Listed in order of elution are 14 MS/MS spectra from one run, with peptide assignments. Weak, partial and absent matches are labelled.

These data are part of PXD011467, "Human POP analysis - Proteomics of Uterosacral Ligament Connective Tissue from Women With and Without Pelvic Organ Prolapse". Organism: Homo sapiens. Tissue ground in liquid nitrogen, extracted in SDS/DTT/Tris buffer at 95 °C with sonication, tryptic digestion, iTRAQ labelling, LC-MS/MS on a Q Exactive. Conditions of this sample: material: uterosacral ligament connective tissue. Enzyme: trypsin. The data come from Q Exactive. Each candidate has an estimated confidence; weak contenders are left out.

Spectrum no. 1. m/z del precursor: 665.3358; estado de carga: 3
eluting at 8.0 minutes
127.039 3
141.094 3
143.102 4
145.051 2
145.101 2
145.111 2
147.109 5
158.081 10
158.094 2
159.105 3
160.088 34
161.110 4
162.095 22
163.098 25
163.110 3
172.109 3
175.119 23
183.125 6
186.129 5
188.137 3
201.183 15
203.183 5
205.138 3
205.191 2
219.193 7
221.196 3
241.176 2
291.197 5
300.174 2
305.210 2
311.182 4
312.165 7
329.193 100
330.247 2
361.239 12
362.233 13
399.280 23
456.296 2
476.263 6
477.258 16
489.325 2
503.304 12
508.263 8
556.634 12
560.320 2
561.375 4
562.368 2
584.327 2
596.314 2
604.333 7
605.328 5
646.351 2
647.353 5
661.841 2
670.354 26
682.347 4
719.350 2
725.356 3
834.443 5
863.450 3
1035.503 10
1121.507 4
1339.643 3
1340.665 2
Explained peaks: -
Leading candidate: no peptide assigned
Measured neutral mass: 1992.986 Da

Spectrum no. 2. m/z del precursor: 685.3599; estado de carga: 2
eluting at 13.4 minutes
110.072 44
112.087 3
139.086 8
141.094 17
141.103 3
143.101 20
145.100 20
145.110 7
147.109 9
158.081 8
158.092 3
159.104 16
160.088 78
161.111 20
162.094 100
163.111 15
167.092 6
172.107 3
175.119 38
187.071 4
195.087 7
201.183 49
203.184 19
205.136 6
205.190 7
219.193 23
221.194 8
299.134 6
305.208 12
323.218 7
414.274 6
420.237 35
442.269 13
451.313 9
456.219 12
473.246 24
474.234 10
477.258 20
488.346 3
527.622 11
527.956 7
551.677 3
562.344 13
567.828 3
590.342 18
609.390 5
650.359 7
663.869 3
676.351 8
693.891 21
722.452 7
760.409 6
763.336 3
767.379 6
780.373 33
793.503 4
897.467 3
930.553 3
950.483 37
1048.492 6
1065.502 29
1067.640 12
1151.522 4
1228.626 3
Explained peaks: y1 = 175.12, y4 = 473.25, y7 = 780.37, y9 = 950.48, b1 = 420.24, b2 = 477.26, b3 = 590.34, b5 = 760.41, b6 = 897.47, y1-NH3 = 158.09, y4-NH3 = 456.22, y7-NH3 = 763.34, a3 = 562.34, prec-H2O^2 = 676.35, int P[Oxidation]GQ = 299.13, Imm-H = 110.07, Imm-R-NH3 = 112.09
Leading candidate: [iTRAQ8plex]-DGLP[Oxidation]GHP[Oxidation]GQR
ID confidence: 55%
Measured neutral mass: 1368.705 Da

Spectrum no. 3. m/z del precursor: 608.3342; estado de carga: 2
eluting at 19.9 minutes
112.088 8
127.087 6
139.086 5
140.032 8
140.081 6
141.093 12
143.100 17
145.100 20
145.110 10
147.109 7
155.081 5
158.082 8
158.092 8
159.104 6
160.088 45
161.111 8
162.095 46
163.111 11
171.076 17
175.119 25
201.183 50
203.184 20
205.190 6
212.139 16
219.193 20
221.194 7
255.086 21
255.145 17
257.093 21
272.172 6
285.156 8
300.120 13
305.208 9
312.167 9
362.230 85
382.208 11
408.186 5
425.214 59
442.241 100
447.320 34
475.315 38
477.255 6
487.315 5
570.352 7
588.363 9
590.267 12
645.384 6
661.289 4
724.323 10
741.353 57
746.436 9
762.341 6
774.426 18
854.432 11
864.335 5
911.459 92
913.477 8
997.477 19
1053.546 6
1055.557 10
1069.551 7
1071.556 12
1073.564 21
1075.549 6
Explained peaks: y1 = 175.12, y2 = 272.17, y4 = 442.24, y7 = 741.35, y8 = 854.43, b1 = 362.23, b2 = 475.32, b3 = 588.36, b4 = 645.38, b5 = 774.43, y1-NH3 = 158.09, y2-NH3 = 255.15, y3-NH3 = 312.17, y4-NH3 = 425.21, y7-NH3 = 724.32, b3-H2O = 570.35, a2 = 447.32, a5 = 746.44, int GP-CO = 127.09, int GP = 155.08, int P[Oxidation]G = 171.08, int P[Oxidation]GE = 300.12, Imm-R-NH3 = 112.09
Leading candidate: [iTRAQ8plex]-GLP[Oxidation]GEP[Oxidation]GPR
ID confidence: 75%
Measured neutral mass: 1214.654 Da

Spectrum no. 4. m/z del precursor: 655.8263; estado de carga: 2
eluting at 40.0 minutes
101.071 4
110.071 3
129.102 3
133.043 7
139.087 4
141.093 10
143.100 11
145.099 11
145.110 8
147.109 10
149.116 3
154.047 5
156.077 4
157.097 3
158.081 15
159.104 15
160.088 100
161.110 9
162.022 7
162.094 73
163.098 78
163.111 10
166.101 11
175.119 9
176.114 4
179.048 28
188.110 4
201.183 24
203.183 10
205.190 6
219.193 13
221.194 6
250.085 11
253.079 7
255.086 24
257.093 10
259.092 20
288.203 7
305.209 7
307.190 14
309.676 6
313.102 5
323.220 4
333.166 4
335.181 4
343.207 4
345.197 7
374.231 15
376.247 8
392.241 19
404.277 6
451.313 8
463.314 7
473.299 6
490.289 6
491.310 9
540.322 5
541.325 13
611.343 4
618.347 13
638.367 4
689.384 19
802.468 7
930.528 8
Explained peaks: y1 = 179.05, y2 = 250.09, b1 = 376.25, b2 = 490.29, b3 = 618.35, b4 = 689.38, b5 = 802.47, b6 = 930.53, Imm-Q = 101.07, Imm-C(cam) = 133.04, whole tag = 305.21
Leading candidate: [iTRAQ8plex]-ANQAIQMAC[Carbamidomethyl]
ID confidence: 90%
Mods: an iTRAQ 8-plex tag on the N-terminus and carbamidomethylation on C9
Backbone bonds with an ion: 8 of 8
Measured neutral mass: 1309.638 Da

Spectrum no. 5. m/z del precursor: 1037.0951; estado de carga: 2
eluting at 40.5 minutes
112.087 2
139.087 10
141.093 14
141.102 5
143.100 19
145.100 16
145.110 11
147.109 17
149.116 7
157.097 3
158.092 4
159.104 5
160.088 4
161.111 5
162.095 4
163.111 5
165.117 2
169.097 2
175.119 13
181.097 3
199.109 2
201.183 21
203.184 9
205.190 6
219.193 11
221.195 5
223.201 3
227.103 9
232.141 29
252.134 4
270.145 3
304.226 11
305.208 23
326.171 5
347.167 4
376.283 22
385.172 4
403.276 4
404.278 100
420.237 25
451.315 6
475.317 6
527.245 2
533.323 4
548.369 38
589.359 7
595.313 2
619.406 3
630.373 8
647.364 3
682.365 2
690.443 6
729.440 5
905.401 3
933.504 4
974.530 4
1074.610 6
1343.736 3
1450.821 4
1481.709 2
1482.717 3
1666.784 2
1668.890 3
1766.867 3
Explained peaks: y1 = 451.32, y2 = 548.37, y3 = 619.41, y4 = 690.44, y8 = 1074.61, y11 = 1343.74, y14 = 1668.89, b1 = 404.28, b3 = 630.37, b4 = 729.44, a1 = 376.28, int PTA-H2O = 252.13, int PTA = 270.15, int PEV = 326.17, int PATD = 385.17, int PATDAA = 527.25, whole tag = 305.21
Leading candidate: [iTRAQ8plex]-VPEVPTAPATDAAPK[iTRAQ8plex] via the M+1 peak
ID confidence: 99%
Mods: an iTRAQ 8-plex tag on the N-terminus and an iTRAQ 8-plex tag on K15
Backbone bonds with an ion: 8 of 14
Source protein: Septin-9 (SEPTIN9, Q9UHD8)
Measured neutral mass: 2072.176 Da (M+1 peak)

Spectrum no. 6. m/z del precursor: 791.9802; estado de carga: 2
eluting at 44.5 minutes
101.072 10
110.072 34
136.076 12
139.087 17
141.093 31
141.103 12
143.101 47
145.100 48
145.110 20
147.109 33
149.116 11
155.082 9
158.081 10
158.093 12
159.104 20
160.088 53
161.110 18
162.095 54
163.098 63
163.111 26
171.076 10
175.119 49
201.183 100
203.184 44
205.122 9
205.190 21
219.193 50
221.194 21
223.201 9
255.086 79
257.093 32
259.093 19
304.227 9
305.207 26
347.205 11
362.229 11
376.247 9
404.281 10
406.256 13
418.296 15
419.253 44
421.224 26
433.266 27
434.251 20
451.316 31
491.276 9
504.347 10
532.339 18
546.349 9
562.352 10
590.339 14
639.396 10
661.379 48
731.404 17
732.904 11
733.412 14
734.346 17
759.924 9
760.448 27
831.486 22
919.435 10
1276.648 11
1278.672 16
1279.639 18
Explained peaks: y1 = 451.32, y3 = 639.40, b1 = 419.25, b2 = 532.34, b3 = 661.38, b4 = 760.45, b5 = 831.49, a2 = 504.35
Leading candidate: [iTRAQ8plex]-NLQ[Deamidated]VALTSK[iTRAQ8plex]
ID confidence: 80%
Measured neutral mass: 1581.946 Da

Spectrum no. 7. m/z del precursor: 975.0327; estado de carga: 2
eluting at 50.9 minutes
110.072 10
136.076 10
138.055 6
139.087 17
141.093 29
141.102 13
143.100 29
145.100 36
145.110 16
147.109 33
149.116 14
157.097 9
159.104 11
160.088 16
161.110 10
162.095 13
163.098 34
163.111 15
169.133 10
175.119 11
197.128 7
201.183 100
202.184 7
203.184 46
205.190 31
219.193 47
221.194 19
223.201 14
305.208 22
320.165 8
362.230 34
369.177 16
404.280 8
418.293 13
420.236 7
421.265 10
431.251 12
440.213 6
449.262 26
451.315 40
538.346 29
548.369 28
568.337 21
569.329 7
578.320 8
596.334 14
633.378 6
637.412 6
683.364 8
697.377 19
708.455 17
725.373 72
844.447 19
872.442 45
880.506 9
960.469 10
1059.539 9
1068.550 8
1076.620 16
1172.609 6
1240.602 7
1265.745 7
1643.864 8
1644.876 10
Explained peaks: y1 = 451.32, y2 = 538.35, y3 = 637.41, y4 = 708.46, y6 = 880.51, y8 = 1076.62, b1 = 362.23, b2 = 449.26, b3 = 596.33, b4 = 725.37, b5 = 872.44, b7 = 1068.55, b9 = 1240.60, b2-H2O = 431.25, b3-H2O = 578.32, a2 = 421.27, a3 = 568.34, a4 = 697.38, a5 = 844.45, int PVGD = 369.18, int PVGDA = 440.21, whole tag = 305.21
Leading candidate: [iTRAQ8plex]-GSFEFPVGDAVSK[iTRAQ8plex] via the M+1 peak
ID confidence: 99%
Mods: an iTRAQ 8-plex tag on the N-terminus and an iTRAQ 8-plex tag on K13
Backbone bonds with an ion: 10 of 12
Measured neutral mass: 1948.051 Da (M+1 peak)

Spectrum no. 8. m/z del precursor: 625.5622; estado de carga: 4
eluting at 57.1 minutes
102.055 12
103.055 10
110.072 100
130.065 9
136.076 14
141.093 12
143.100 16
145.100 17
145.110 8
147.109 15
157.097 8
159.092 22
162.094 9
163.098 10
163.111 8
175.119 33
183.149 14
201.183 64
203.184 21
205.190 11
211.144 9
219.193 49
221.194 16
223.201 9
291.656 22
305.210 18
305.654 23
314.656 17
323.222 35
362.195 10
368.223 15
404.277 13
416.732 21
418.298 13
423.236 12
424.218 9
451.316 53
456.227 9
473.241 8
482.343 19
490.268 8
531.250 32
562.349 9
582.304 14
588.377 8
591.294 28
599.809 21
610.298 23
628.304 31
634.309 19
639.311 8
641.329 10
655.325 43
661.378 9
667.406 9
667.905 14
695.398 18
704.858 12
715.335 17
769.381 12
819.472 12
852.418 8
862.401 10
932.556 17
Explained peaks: y1 = 175.12, y5 = 531.25, y6 = 628.30, y6^2 = 314.66, y7 = 715.34, y8 = 862.40, b4 = 695.40, b5^2 = 416.73, b6^2 = 490.27, b8^2 = 591.29, b9^2 = 655.33, b10^2 = 704.86, b11^2 = 769.38, y6-H2O = 610.30, y6-H2O^2 = 305.65, a4 = 667.41, Imm-E = 102.06, Imm-H = 110.07, Imm-Y = 136.08, whole tag = 305.21
Leading candidate: [iTRAQ8plex]-YGGLHFSDQVEVFSPPGSDR via the M+1 peak
ID confidence: 99%
Mods: an iTRAQ 8-plex tag on the N-terminus
Backbone bonds with an ion: 12 of 19
Source protein: Collagen alpha-2(VI) chain (COL6A2, P12110)
Measured neutral mass: 2498.220 Da (M+1 peak)

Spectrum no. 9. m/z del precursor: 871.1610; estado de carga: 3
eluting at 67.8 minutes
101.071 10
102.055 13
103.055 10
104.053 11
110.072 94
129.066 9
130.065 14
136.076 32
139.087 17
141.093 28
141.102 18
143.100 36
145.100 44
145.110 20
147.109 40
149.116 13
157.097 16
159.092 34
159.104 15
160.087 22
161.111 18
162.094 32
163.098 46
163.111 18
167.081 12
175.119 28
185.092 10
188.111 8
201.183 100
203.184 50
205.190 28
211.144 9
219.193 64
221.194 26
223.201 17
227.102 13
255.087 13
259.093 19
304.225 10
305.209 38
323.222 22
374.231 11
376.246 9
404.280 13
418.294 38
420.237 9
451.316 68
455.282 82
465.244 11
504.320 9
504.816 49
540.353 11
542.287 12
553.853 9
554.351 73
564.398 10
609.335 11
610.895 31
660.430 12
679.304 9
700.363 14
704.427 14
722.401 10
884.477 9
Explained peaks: y7 = 679.30, b3^2 = 455.28, b4^2 = 504.82, b5^2 = 554.35, b6^2 = 610.90, b7^2 = 660.43, Imm-W = 159.09, whole tag = 305.21
Leading candidate: [iTRAQ8plex]-K[iTRAQ8plex]GDVVIVLTGWRPGSGFTN
ID confidence: 60%
Measured neutral mass: 2610.461 Da

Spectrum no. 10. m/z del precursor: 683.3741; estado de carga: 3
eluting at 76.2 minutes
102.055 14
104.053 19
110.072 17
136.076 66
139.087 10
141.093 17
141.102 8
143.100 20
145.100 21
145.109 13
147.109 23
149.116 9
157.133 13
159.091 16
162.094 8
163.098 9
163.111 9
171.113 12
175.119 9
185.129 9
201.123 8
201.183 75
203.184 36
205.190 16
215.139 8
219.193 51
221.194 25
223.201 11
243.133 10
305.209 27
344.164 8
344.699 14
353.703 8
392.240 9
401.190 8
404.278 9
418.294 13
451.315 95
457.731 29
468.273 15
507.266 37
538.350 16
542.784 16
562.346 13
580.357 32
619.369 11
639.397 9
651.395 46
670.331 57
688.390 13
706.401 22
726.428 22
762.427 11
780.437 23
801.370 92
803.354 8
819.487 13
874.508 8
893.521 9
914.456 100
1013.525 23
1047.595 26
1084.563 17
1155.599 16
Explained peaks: y1 = 451.32, y2 = 580.36, y3 = 651.40, y4 = 780.44, y5 = 893.52, b1 = 468.27, b3 = 670.33, b4 = 801.37, b5 = 914.46, b6 = 1013.53, b7 = 1084.56, b8 = 1155.60, y2-H2O = 562.35, y4-H2O = 762.43, int AI-CO = 157.13, int VA = 171.11, int AI = 185.13, int IQ[Deamidated]-CO = 215.14, int IQ[Deamidated] = 243.13, Imm-E = 102.06, Imm-M = 104.05, Imm-Y = 136.08, whole tag = 305.21
Leading candidate: [iTRAQ8plex]-YSDMIVAAIQ[Deamidated]AEK[iTRAQ8plex]
ID confidence: 99%
Mods: an iTRAQ 8-plex tag on the N-terminus, deamidation on Q10 and an iTRAQ 8-plex tag on K13
Backbone bonds with an ion: 11 of 12
Source protein: Histone H1.0 (H1-0, P07305)
Measured neutral mass: 2047.100 Da

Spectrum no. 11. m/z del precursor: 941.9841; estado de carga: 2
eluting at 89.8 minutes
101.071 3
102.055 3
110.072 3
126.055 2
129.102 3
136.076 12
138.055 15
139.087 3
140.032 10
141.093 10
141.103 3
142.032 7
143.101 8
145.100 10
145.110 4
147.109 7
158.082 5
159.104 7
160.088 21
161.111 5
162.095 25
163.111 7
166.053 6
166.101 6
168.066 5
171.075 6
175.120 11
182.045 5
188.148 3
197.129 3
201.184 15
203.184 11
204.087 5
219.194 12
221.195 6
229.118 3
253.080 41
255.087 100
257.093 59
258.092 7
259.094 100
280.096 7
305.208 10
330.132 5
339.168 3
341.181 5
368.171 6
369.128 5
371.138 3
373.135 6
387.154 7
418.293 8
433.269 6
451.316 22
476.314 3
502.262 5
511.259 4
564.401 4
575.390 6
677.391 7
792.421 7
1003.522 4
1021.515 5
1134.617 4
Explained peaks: y1 = 166.05, y2 = 280.10, b1 = 433.27, b3 = 677.39, b4 = 792.42, b6 = 1021.52, b7 = 1134.62, b6-H2O = 1003.52, Imm-Q = 101.07, Imm-E = 102.06
Leading candidate: [iTRAQ8plex]-QMLDQTLLELNNM[Oxidation]
ID confidence: 45%
Measured neutral mass: 1881.954 Da

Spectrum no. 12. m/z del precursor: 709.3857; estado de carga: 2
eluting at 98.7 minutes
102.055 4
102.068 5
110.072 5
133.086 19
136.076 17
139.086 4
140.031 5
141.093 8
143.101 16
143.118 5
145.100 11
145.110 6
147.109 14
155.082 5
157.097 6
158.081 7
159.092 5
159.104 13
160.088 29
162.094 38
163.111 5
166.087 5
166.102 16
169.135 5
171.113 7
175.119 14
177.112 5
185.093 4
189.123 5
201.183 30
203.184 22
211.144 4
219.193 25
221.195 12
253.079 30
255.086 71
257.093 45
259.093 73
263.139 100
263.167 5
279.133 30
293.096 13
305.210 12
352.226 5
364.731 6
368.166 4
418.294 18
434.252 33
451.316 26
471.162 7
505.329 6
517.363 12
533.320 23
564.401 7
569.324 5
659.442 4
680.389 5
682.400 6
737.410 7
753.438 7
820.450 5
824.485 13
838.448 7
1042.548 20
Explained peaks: y1 = 166.09, y2 = 263.14, b1 = 434.25, b2 = 533.32, b3 = 680.39, b4 = 737.41, b5 = 838.45, b7 = 1042.55, b5-H2O = 820.45, a2 = 505.33, Imm-E = 102.06, whole tag = 305.21
Leading candidate: [iTRAQ8plex]-EVFGTFGIPF
ID confidence: 99%
Mods: an iTRAQ 8-plex tag on the N-terminus
Backbone bonds with an ion: 8 of 9
Source protein: Ubiquitin carboxyl-terminal hydrolase 7 (USP7, Q93009)
Measured neutral mass: 1416.757 Da

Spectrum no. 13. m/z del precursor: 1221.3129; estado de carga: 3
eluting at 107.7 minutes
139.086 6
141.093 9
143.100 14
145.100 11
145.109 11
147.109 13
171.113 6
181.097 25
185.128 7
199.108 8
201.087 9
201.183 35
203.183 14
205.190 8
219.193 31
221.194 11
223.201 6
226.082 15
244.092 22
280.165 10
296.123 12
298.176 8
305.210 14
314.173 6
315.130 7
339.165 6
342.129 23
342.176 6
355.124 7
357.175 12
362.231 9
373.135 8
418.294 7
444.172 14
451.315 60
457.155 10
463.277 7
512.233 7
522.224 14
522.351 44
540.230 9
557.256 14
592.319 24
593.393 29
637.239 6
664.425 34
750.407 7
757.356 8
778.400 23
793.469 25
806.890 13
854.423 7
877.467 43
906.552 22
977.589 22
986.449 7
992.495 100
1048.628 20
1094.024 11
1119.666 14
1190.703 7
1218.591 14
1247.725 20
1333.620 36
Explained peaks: y1 = 451.32, y2 = 522.35, y3 = 593.39, y4 = 664.43, y5 = 793.47, y6 = 906.55, y7 = 977.59, y8 = 1048.63, y9 = 1119.67, y10 = 1190.70, y11 = 1247.73, b1 = 362.23, b2 = 463.28, b3 = 592.32, b4 = 778.40, b5 = 877.47, b6 = 992.50, b8 = 1218.59, b9 = 1333.62, a4 = 750.41, int LG = 171.11, int PT-H2O = 181.10, int IA = 185.13, int PT = 199.11, int AE = 201.09, int EN-H2O = 226.08, int EN = 244.09, int PTV-H2O = 280.17, int PTV = 298.18, int AEN = 315.13, int NEL-H2O = 339.17, int DPE = 342.13, int ENE-H2O = 355.12, int NEL = 357.18, int ENE = 373.14, int AENE = 444.17, int DPED = 457.16, int PEDPT = 540.23, whole tag = 305.21
Leading candidate: [iTRAQ8plex]-GTEWVDPEDPTVIAENELLGAAAAIEAAAK[iTRAQ8plex] via the M+2 peak
ID confidence: 98%
Mods: an iTRAQ 8-plex tag on the N-terminus and an iTRAQ 8-plex tag on K30
Backbone bonds with an ion: 19 of 29
Source protein: Talin-1 (TLN1, Q9Y490)
Measured neutral mass: 3660.917 Da (M+2 peak)

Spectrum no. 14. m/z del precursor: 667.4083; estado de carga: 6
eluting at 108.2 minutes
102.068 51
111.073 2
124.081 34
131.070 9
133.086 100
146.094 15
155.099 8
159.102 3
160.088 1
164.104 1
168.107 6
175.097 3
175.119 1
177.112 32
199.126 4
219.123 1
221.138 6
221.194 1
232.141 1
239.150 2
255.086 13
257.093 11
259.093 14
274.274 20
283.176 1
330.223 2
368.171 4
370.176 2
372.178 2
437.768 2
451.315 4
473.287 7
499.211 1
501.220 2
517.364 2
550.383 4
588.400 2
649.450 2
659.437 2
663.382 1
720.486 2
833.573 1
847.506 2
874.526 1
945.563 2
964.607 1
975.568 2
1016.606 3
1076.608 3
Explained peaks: y1 = 451.32, b3 = 588.40, b7 = 945.56, b8 = 1016.61
Leading candidate: [iTRAQ8plex]-IIGNSVGALGNLTLVLAIIVFIFAVVGMQLFGK[iTRAQ8plex] via the M+3 peak
ID confidence: 55%
Runners-up: [iTRAQ8plex]-VLAPYARPIFLRLLPQVDTTGTFK[iTRAQ8plex]IQK[iTRAQ8plex] via the M+1 peak, 15%
Measured neutral mass: 3998.406 Da (M+3 peak)